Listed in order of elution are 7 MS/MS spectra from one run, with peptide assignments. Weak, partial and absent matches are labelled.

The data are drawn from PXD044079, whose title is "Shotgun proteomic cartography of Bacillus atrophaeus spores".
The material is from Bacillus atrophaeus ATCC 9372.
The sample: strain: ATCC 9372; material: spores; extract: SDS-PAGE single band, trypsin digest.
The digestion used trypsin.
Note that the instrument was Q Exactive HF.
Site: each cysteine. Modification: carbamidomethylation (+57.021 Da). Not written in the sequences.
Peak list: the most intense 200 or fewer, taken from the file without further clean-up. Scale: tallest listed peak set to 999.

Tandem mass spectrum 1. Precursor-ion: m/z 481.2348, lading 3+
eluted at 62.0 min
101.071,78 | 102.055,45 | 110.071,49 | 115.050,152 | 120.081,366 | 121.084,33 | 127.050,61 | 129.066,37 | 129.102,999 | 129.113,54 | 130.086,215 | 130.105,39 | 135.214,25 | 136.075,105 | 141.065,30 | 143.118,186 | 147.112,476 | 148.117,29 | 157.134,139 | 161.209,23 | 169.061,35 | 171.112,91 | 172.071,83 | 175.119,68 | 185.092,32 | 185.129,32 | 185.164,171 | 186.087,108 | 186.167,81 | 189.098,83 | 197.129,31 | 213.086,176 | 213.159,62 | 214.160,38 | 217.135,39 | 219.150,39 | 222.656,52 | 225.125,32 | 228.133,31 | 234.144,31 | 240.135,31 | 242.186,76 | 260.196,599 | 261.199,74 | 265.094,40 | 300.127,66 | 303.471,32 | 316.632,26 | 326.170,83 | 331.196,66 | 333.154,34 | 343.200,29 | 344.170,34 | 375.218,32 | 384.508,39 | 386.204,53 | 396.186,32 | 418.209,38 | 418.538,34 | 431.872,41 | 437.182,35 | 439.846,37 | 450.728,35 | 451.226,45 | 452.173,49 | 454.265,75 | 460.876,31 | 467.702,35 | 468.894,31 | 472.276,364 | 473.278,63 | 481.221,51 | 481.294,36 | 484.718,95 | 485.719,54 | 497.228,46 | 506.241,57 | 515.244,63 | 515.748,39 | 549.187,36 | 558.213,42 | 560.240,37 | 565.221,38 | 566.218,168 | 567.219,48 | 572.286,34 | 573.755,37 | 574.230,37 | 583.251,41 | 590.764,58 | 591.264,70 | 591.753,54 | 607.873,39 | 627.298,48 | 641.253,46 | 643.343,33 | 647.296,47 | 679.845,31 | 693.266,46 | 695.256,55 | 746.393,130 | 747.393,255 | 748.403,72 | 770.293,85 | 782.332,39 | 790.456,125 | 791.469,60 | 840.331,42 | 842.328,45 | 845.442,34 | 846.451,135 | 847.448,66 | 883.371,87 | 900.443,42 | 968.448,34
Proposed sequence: GGGQLEEFKPDIK with an aluminium ion in place of three protons (+23.958 Da); the site is not settled 90%
Ions assigned:
101.071,imm(Q)
102.055,imm(E)
115.050,b2
120.081,imm(F)
121.084,imm(F) isotope
129.102,y1-18
130.086,y1-17
130.105,y1-18 isotope
147.112,y1
148.117,y1 isotope
172.071,b3
242.186,y2-18
260.196,y2
261.199,y2 isotope
300.127,b4
326.170,int PDI
396.186,b5-17
450.728,y7^2
454.265,y4-18
472.276,y4
473.278,y4 isotope
506.241,y8-18^2
515.244,y8^2
515.748,y8^2 isotope
558.213,int EE(al)FK
591.753,b11^2
627.298,y10-17^2
695.256,b7
842.328,b8
900.443,y7

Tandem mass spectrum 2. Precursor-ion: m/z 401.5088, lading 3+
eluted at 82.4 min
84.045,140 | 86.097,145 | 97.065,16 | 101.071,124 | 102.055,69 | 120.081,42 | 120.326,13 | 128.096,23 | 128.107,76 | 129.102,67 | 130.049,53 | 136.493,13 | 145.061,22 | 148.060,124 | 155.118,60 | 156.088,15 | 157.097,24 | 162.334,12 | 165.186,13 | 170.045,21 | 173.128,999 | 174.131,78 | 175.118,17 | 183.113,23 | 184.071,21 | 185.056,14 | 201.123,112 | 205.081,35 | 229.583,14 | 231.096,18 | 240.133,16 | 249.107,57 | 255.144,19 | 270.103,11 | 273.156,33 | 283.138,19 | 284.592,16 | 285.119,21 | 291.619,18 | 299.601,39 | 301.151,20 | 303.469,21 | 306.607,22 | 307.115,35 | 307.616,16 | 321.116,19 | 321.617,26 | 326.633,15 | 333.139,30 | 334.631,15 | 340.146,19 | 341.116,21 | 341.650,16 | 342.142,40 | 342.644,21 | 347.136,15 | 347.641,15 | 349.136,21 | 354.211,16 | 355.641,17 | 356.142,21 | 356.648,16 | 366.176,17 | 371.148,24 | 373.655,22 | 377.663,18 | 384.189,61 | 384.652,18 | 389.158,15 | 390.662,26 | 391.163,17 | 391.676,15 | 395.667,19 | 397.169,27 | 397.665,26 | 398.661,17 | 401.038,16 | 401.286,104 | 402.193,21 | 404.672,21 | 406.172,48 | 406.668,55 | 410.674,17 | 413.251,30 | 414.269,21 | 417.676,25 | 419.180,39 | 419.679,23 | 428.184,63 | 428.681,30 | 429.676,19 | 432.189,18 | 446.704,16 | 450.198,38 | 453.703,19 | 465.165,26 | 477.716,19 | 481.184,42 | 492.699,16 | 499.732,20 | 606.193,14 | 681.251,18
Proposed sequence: none found

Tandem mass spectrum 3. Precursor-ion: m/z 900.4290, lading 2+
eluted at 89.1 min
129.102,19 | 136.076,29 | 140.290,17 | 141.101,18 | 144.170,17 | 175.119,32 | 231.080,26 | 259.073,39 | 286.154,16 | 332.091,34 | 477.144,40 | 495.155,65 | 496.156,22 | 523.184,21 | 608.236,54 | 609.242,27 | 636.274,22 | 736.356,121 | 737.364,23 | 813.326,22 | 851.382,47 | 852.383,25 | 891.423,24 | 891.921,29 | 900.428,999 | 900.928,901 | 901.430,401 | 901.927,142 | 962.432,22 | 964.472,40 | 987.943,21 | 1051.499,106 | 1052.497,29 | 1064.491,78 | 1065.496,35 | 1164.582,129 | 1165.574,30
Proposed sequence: M(ox)E(-h2o)TYILSLDQGTTSSR 85%; or another sequence or form 15%
Ions assigned:
136.076,imm(Y)
175.119,y1
231.080,a2
259.073,b2
523.184,b4
636.274,b5
736.356,y7
737.364,y7 isotope
851.382,y8
852.383,y8 isotope
891.423,precursor-18^2
891.921,precursor-17^2
900.428,precursor^2
900.928,precursor^2 isotope
901.430,precursor^2 2nd isotope
901.927,precursor^2 3rd isotope
964.472,y9
1051.499,y10
1052.497,y10 isotope
1064.491,b9
1065.496,b9 isotope
1164.582,y11

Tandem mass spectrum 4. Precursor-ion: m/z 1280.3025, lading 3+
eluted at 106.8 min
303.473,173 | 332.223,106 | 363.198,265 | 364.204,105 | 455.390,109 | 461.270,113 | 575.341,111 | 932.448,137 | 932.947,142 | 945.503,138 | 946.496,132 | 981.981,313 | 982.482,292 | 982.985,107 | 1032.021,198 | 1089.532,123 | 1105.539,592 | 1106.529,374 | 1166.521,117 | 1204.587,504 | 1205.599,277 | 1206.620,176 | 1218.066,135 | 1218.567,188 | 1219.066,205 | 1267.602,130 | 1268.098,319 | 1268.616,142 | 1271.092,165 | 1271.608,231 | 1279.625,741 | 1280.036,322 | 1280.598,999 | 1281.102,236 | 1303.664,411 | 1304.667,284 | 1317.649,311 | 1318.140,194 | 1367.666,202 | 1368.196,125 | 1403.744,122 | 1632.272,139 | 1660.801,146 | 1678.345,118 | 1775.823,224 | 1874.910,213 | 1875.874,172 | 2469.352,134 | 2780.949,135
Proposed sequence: KATGFTSIRVDMENAGANVVDEEVVVCQNQLVTSR as its M+2 isotope 90%
Ions assigned:
363.198,y3
364.204,y3 isotope
575.341,y5
932.448,b18^2
932.947,b18^2 isotope
945.503,y8
981.981,b19^2
982.482,b19^2 isotope
982.985,b19^2 2nd isotope
1105.539,y9
1204.587,y10
1205.599,y10 isotope
1218.066,b23^2
1218.567,b23^2 isotope
1219.066,b23^2 2nd isotope
1267.602,b24^2
1268.098,b24^2 isotope
1279.625,precursor^3
1303.664,y11
1304.667,y11 isotope
1660.801,y14
1775.823,y15
1874.910,y16

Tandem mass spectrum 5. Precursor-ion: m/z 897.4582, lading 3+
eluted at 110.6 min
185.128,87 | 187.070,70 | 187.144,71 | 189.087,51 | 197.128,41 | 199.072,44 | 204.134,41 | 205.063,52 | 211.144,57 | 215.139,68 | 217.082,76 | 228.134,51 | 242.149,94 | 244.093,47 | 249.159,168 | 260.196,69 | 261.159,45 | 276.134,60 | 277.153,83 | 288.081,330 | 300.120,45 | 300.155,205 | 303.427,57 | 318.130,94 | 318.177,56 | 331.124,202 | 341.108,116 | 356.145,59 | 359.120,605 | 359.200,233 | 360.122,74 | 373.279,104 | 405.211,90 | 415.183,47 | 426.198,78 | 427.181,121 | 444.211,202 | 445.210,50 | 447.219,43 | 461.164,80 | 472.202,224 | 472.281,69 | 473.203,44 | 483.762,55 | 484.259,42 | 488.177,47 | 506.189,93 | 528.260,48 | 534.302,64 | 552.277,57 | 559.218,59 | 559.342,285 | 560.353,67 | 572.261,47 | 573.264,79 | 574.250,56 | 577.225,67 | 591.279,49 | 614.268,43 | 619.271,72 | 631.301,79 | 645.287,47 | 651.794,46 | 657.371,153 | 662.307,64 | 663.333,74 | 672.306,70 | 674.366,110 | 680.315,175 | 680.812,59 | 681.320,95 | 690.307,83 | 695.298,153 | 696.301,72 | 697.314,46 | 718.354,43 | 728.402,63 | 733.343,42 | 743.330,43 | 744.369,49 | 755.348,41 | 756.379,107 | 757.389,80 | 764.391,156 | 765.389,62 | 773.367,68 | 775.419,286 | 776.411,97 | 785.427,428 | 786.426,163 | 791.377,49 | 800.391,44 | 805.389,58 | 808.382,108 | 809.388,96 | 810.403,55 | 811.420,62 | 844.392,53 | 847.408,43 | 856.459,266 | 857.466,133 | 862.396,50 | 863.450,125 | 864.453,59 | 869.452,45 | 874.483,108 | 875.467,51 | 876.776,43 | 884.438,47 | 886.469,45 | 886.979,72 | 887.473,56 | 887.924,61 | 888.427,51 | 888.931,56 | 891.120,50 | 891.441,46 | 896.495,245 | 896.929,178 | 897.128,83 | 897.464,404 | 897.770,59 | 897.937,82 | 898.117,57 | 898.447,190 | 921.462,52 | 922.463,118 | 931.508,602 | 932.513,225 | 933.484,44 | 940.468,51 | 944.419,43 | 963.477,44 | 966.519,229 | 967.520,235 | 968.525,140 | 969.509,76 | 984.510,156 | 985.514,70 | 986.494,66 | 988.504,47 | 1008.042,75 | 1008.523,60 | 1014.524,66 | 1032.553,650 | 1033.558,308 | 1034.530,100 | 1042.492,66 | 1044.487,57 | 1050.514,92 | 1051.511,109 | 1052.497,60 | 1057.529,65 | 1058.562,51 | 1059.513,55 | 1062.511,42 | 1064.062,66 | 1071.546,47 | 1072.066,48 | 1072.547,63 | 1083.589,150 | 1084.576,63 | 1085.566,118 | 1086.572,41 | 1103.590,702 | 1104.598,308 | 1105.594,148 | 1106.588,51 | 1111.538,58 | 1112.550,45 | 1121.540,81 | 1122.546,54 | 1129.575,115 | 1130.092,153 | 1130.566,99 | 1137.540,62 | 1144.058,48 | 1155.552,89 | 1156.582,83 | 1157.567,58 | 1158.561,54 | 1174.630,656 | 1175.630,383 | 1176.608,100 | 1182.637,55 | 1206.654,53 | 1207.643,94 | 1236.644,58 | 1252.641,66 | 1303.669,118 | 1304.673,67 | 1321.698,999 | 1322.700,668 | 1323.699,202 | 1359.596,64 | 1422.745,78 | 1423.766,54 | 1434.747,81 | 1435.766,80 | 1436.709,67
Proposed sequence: SETLDQGWHLVGLFN(deam)KVTEYPVR as its M+1 isotope 55%; or SETLDQGWHLVGLFNKVTEYPVR as its M+2 isotope 10%; or another sequence or form 35%
Either deamidation, or the instrument picked a heavier isotope.
Ions assigned, taking the likeliest candidate:
189.087,a2
199.072,b2-18
217.082,b2
300.120,b3-18
318.130,b3
534.302,y4
662.307,b12^2
663.333,y5
764.391,y6
765.389,y6 isotope
863.450,y7
864.453,y7 isotope
886.979,y15^2
887.473,y15^2 isotope
891.120,precursor-18^3
891.441,precursor-17^3
963.477,b17^2
1008.523,y17^2
1064.062,y18-17^2
1072.547,y18^2
1130.092,y19^2
1236.644,y10-17
1423.766,y12
1436.709,b13

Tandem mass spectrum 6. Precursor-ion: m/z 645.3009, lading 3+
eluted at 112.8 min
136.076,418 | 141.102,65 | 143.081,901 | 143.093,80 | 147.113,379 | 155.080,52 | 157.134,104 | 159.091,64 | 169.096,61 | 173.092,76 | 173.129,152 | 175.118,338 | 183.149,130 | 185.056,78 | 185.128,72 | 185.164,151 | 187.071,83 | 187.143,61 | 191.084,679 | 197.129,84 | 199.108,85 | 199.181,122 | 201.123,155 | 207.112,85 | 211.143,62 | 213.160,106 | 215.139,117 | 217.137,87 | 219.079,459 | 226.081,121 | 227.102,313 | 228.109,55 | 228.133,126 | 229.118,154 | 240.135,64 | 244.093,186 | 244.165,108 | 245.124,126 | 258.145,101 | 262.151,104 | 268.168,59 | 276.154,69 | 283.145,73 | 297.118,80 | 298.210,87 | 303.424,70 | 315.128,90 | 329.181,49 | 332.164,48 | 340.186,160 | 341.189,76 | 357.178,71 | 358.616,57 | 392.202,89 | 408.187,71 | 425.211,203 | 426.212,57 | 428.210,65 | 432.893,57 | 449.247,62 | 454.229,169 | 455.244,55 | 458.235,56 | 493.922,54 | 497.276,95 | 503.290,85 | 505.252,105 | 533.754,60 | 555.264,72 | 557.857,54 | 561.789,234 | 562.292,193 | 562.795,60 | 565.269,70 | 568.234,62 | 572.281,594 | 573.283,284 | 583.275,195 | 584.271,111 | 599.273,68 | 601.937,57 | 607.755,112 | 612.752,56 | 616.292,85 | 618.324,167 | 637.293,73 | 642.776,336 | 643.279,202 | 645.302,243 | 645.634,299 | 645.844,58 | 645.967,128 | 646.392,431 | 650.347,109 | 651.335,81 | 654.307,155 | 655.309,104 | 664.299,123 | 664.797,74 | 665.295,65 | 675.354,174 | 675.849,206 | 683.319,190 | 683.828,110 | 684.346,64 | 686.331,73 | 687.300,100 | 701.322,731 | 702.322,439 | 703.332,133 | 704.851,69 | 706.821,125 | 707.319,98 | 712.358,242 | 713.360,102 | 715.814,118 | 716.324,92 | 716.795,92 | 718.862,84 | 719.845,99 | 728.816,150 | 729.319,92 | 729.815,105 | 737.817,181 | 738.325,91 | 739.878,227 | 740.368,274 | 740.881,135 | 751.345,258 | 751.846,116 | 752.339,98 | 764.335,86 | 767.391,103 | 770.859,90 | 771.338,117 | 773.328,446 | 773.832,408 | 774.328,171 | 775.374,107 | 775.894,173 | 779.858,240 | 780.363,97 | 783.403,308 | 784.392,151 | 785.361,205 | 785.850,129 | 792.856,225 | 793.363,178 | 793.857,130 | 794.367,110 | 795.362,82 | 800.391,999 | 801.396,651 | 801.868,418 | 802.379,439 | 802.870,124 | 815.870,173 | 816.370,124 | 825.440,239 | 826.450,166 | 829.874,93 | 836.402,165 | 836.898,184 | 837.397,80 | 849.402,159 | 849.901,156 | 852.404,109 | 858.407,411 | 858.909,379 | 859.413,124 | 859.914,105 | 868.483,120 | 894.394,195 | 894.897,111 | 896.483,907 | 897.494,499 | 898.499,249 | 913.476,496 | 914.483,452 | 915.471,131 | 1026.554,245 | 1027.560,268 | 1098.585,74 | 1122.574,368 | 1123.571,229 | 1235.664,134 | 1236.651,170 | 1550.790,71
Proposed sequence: SMITALGTGIGEDFNLEK and a calcium ion in place of two protons (+37.947 Da), position not fixed by the fragments 40%; or another sequence or form 60%
Ions assigned:
147.113,y1
191.084,a2
219.079,b2
258.145,y2-18
276.154,y2
332.164,b3
616.292,y17^3
645.302,precursor^3
645.634,precursor^3 isotope
645.967,precursor^3 2nd isotope
650.347,y5
706.821,y13-18^2
707.319,y13-18^2 isotope
751.345,y14^2
751.846,y14^2 isotope
792.856,y15-18^2
793.363,y15-18^2 isotope
801.868,y15^2
849.402,y16-18^2
849.901,y16-18^2 isotope
858.407,y16^2
858.909,y16^2 isotope
859.413,y16^2 2nd isotope
859.914,y16^2 3rd isotope

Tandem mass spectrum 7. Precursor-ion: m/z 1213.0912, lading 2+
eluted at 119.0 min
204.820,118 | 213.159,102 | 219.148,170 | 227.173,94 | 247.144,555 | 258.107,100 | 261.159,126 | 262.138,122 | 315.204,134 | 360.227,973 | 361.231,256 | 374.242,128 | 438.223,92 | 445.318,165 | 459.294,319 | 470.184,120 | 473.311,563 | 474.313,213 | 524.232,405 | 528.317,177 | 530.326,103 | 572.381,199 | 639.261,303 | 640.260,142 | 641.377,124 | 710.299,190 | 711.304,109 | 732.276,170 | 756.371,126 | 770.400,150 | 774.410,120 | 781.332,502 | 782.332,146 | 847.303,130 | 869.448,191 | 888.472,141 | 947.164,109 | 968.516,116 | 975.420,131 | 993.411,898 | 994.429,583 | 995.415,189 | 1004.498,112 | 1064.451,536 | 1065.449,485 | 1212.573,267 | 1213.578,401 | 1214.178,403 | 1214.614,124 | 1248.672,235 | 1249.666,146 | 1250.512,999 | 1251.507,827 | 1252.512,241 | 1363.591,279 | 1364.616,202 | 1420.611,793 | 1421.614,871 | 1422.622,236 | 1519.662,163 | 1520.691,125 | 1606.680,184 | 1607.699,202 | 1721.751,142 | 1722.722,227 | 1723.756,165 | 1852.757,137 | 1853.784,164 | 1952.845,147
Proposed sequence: VFLIVMDSVGIGEAPDAADFDDK as its M+1 isotope 99%
Ions assigned:
213.159,int IV
219.148,a2
227.173,int LI
247.144,b2
258.107,int GEA
261.159,int FL
262.138,y2
360.227,b3
361.231,b3 isotope
374.242,int FLI
445.318,a4
470.184,int PDAAD
473.311,b4
474.313,b4 isotope
524.232,y4
572.381,b5
639.261,y5
640.260,y5 isotope
710.299,y6
711.304,y6 isotope
781.332,y7
782.332,y7 isotope
993.411,y9
1064.451,y10
1065.449,y10 isotope
1212.573,precursor^2
1250.512,y12
1251.507,y12 isotope
1252.512,y12 2nd isotope
1363.591,y13
1420.611,y14
1421.614,y14 isotope
1422.622,y14 2nd isotope
1519.662,y15
1721.751,y17
1852.757,y18